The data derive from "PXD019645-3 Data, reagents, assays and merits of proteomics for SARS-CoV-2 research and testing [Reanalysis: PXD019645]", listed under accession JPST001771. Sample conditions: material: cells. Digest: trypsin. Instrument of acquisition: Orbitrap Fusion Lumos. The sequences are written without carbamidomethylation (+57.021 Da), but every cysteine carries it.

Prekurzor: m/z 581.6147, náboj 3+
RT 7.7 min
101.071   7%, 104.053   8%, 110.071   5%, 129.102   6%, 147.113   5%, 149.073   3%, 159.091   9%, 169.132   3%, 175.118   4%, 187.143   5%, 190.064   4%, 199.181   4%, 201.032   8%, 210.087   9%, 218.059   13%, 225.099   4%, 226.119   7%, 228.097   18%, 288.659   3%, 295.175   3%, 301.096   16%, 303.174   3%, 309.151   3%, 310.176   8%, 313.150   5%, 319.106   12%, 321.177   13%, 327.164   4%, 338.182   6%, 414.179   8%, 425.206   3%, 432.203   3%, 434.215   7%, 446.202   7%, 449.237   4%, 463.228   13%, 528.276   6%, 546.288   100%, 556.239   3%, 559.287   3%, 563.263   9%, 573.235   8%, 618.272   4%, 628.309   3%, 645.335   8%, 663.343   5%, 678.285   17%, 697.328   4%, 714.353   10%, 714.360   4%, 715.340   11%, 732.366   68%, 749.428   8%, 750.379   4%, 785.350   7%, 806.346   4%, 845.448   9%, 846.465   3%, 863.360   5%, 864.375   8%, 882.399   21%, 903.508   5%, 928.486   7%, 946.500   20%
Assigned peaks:
ion	m/z
y1 +R	175.118
y2 +Q	303.174
y3 +M	434.215
y4 +E	563.263
y5 +D	678.285
y6 +Q	806.346
y7 +G	863.360
b7	749.428
a2	199.181
immonium Q	101.071
immonium M	104.053
immonium H	110.071
Possible peptides:
1. LLSHLGQMGQDEMQR | 90%
Modified residues: none; Calculated monoisotopic mass: 1741.8240 Da; Error: -1.0 ppm; Precursor neutral mass: 1741.822 Da